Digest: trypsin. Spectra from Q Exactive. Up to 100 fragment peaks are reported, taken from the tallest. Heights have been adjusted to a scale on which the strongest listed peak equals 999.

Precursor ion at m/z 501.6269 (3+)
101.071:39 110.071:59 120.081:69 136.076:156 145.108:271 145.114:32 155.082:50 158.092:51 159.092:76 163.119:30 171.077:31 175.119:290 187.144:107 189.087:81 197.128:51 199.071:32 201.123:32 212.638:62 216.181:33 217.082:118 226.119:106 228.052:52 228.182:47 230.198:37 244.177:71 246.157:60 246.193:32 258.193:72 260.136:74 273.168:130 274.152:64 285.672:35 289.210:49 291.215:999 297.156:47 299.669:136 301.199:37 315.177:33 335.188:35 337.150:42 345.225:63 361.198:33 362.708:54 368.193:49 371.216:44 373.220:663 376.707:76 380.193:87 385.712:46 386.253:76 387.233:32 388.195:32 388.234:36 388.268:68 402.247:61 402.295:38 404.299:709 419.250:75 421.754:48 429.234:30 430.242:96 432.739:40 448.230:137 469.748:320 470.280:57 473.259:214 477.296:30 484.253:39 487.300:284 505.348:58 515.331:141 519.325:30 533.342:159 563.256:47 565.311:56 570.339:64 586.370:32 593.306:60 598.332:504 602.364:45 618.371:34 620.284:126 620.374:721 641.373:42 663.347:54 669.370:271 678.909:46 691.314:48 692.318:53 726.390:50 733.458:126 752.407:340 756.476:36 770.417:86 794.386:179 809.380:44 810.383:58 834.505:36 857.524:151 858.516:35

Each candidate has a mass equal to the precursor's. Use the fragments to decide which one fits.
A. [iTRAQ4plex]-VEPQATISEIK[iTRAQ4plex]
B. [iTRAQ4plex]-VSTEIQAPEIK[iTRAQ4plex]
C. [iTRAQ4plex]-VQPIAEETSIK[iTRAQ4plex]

Candidate A: [iTRAQ4plex]-VEPQATISEIK[iTRAQ4plex]. Matching the b and y ions to the spectrum gives 11 for A, 4 for B and 3 for C.

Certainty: firm, 99%
Annotation: [(101.07, "imm. Q"), (145.11, "whole tag"), (189.09, "SE-CO internal"), (199.07, "SE-H2O internal"), (201.12, "IS internal"), (216.18, "a1"), (217.08, "SE internal"), (226.12, "PQ internal"), (244.18, "b1"), (291.22, "y1"), (297.16, "PQA internal"), (345.23, "a2"), (373.22, "b2"), (404.30, "y2"), (515.33, "y3-H2O"), (533.34, "y3"), (570.34, "a4"), (598.33, "b4"), (602.36, "y4-H2O"), (620.37, "y4"), (641.37, "a5"), (669.37, "b5"), (733.46, "y5"), (752.41, "b6-H2O"), (770.42, "b6"), (834.51, "y6")]